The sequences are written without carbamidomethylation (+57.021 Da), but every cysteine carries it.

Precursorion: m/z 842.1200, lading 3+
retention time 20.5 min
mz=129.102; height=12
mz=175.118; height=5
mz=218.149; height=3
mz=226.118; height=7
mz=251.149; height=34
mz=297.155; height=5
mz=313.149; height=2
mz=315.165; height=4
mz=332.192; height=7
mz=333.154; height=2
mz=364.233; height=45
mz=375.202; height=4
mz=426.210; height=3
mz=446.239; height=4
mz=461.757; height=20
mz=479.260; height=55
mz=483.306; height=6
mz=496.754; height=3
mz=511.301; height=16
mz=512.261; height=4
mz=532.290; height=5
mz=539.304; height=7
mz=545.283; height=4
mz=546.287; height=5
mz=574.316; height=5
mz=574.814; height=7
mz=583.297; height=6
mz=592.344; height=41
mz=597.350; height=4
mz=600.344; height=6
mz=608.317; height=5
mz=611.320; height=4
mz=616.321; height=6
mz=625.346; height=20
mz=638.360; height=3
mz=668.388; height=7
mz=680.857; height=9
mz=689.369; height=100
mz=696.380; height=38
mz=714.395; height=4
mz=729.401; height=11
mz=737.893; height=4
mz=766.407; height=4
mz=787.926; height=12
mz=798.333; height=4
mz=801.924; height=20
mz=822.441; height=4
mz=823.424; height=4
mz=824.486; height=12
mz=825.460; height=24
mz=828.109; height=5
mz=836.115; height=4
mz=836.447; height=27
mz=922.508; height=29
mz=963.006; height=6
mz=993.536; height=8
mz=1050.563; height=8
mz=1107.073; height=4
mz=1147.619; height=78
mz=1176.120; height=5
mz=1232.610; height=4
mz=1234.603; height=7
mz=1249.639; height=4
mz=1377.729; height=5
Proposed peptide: RRPEPAGGGNVSAKPGAPPQPAVSAR (0.90)
PTMs: none | Calculated mass: 2523.3419 Da | Error: -1.5 ppm | Bond coverage: 11 of 25 | Protein: Uncharacterized protein C1orf122 (C1orf122, Q6ZSJ8) | Species: Homo sapiens | Neutral mass: 2523.338 Da | Residues whose order the peaks leave open: R1-E4, P5-N10, S12-A13, P19-Q20, P21-A25
Peak identities: 175.118 y1, 226.118 int(PQ), 297.155 int(QPA), 461.757 y9++, 496.754 b10++, 539.304 b4, 546.287 b11++, 574.316 y12++, 574.814 y12++ 13C, 600.344 y6, 616.321 b13-H2O++, 638.360 y13++, 680.857 b14-NH3++, 689.369 b14++, 737.893 b15++, 766.407 b16++, 801.924 b17++, 825.460 y8, 836.115 precursor-H2O+++, 836.447 precursor-NH3+++, 922.508 y9, 963.006 b20++, 993.536 y10, 1050.563 y11, 1147.619 y12, 1176.120 y25-NH3++, 1232.610 b13-NH3, 1249.639 b13, 1377.729 b14

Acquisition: Source species: Homo sapiens. Sample details: strain: HEK293; material: cells; extract: total proteome; method: SILAC labelling; fraction: 01. The protease here was trypsin. Precursor fragmentation: HCD.